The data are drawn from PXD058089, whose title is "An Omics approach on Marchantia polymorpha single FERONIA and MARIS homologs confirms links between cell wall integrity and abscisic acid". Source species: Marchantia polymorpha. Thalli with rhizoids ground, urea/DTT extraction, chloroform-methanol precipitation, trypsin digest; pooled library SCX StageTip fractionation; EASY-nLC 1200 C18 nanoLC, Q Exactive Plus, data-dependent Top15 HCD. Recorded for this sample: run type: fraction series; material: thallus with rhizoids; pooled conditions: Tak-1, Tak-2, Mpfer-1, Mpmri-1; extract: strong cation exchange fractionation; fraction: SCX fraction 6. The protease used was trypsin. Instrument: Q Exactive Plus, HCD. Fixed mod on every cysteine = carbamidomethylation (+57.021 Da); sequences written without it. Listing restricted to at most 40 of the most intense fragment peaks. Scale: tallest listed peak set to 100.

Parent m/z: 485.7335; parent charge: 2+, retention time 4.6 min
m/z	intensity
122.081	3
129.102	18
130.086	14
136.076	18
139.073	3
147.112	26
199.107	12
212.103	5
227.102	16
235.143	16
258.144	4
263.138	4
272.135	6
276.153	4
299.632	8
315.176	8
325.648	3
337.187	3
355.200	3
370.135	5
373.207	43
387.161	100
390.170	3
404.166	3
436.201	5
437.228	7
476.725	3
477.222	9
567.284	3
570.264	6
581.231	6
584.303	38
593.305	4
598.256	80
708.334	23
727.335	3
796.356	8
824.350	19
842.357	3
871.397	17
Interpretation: RDDPNPEK
Est. probability: 99%
Runners-up: nothing close
Modifications: none
Monoisotopic mass: 969.4516 Da
Precursor error: +0.9 ppm
Matched intensity: 78%
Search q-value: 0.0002
Precursor neutral mass: 969.452 Da
Fragment assignments:
122.081	3	?
129.102	18	y1-H2O
130.086	14	y1-NH3
136.076	18	?
139.073	3	?
147.112	26	y1
199.107	12	internal PE-CO
212.103	5	internal PN
227.102	16	internal PE
235.143	16	?
258.144	4	y2-H2O
263.138	4	?
272.135	6	b2
276.153	4	y2
299.632	8	b5++
315.176	8	?
325.648	3	?
337.187	3	?
355.200	3	y3-H2O
370.135	5	b3-NH3
373.207	43	y3
387.161	100	b3
390.170	3	?
404.166	3	b7-NH3++
436.201	5	?
437.228	7	?
476.725	3	parent-H2O++
477.222	9	parent-NH3++
567.284	3	?
570.264	6	a5
581.231	6	b5-NH3
584.303	38	y5
593.305	4	?
598.256	80	b5
708.334	23	?
727.335	3	?
796.356	8	a7
824.350	19	b7
842.357	3	?
871.397	17	?